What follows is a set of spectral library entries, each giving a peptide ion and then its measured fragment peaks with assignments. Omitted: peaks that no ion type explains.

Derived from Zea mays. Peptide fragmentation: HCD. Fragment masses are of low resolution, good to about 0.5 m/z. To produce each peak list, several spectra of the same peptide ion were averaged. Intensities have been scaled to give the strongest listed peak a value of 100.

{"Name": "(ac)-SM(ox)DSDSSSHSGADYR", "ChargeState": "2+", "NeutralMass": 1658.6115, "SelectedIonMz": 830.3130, "mzs": [136.1, 175.0, 259.0, 338.1, 392.0, 479.2, 533.8, 576.2, 581.1, 582.2, 594.1, 651.1, 663.1, 668.2, 669.3, 692.3, 805.3, 892.3, 979.3, 1066.4, 1181.5, 1268.5, 1322.4, 1383.5], "intensities": [8, 15, 18, 100, 10, 8, 16, 9, 21, 7, 8, 14, 9, 34, 11, 9, 19, 15, 14, 15, 10, 9, 15, 8], "label": ["immonium Y", "y1+", "b2-H2O+", "y2+", "b3+", "b4+", "y10++", "b5-H2O+", "y5+", "y5+ isotope", "b5+", "y6-NH3+", "b6-H2O+", "y6+", "y6+ isotope", "y13++", "y7+", "y8+", "y9+", "y10+", "y11+", "y12+", "b13+", "y13+"]}
Reliability: 99%

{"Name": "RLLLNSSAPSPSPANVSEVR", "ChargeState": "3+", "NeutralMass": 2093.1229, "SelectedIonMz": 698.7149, "mzs": [175.1, 274.3, 383.4, 436.4, 479.9, 490.4, 496.4, 528.5, 589.5, 610.6, 620.4, 703.4, 756.6, 766.5, 767.6, 774.5, 775.5, 784.5, 785.6, 855.6, 871.5, 872.5, 958.6, 959.7, 1021.7, 1039.6, 1040.6, 1055.6, 1056.6, 1142.7, 1221.7, 1223.7, 1239.7, 1240.7], "intensities": [15, 24, 13, 57, 10, 27, 15, 43, 13, 19, 21, 26, 9, 28, 9, 19, 11, 36, 11, 100, 87, 35, 29, 9, 11, 43, 22, 69, 33, 17, 10, 13, 35, 17], "label": ["y1+", "y2+", "b3+", "y8++", "y9++", "y4+", "b4+", "y10++", "y5+", "b5+", "y12++", "y6+", "a7+ or y7-H2O+", "b7-H2O+", "b7-H2O+ isotope", "y7+", "y7+ isotope", "b7+", "b7+ isotope", "b8+", "y8+", "y8+ isotope", "y9+", "y9+ isotope", "b10-H2O+", "b10+", "b10+ isotope", "y10+", "y10+ isotope", "y11+", "y12-H2O+", "b12+", "y12+", "y12+ isotope"]}
Reliability: 99%

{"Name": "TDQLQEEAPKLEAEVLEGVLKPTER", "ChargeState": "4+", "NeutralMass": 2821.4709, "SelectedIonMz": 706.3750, "mzs": [175.2, 189.1, 217.1, 345.2, 450.5, 458.3, 502.4, 503.4, 630.5, 637.1, 660.7, 685.6, 703.7, 721.2, 743.5, 744.6, 746.8, 785.7, 789.4, 827.2, 842.4, 869.8, 899.7, 900.6, 906.4, 954.8, 1028.7, 1029.7, 1054.8, 1119.4, 1141.7, 1142.7], "intensities": [24, 25, 37, 51, 39, 20, 99, 23, 55, 48, 39, 19, 26, 28, 68, 27, 70, 28, 71, 100, 51, 20, 68, 30, 18, 67, 60, 26, 21, 22, 29, 17], "label": ["y1+", "a2+", "b2+", "b3+", "y8++", "b4+", "y4+", "y4+ isotope", "y5+", "y17+++", "y18+++", "y12++", "y19+++", "y13++", "y6+", "y6+ isotope", "y20+++", "y14++", "y21+++", "y22+++", "y15++", "y23+++", "y8+", "y8+ isotope", "y16++", "y17++", "y9+", "y9+ isotope", "y19++", "y20++", "y10+", "y10+ isotope"]}
Reliability: 99%

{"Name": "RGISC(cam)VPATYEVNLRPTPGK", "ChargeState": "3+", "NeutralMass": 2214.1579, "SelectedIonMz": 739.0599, "mzs": [147.1, 327.2, 491.4, 499.4, 574.4, 637.5, 645.5, 655.5, 673.4, 674.4, 813.6, 841.5, 859.2, 882.6, 883.6, 924.6, 942.6, 958.2, 981.7, 982.7, 1035.4, 1105.6, 1106.6, 1110.7, 1111.7, 1234.7, 1273.7, 1274.8, 1374.8, 1542.9], "intensities": [19, 10, 19, 13, 34, 14, 42, 15, 100, 29, 14, 37, 41, 59, 18, 32, 45, 56, 53, 24, 27, 16, 7, 38, 17, 25, 24, 13, 15, 14], "label": ["y1+", "b3+", "y9++", "y5+", "b5+", "y11++", "a6+", "y6+", "b6+", "b6+ isotope", "a8+", "b8+", "b15++", "y8+", "y8+ isotope", "b9-H2O+", "b9+", "b17++", "y9+", "y9+ isotope", "b19++", "b10+", "b10+ isotope", "y10+", "y10+ isotope", "b11+", "y11+", "y11+ isotope", "y12+", "y14+"]}
Reliability: 99%